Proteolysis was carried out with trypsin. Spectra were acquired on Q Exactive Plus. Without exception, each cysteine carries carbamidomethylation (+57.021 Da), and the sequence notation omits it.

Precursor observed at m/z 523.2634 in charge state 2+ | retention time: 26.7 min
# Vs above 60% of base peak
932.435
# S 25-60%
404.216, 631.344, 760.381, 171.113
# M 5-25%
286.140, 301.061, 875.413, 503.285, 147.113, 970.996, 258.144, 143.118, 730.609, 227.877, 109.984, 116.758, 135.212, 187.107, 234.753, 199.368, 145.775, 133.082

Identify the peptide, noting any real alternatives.
IGDEGAVGAEK (confidence 99%)

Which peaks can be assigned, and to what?
- y1, 147.113
- y4, 404.216
- y5, 503.285
- y7, 631.344
- y8, 760.381
- y9, 875.413
- y10, 932.435
- b2, 171.113
- b3, 286.140
- a2, 143.118
- a3, 258.144

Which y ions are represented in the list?
y1, y4, y5, y7, y8, y9 and y10.

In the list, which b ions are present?
b2 and b3.

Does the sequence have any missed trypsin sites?
No site was missed.

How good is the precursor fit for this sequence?
The calculated m/z equals 523.2617; accordingly, the error equals +3.3 ppm.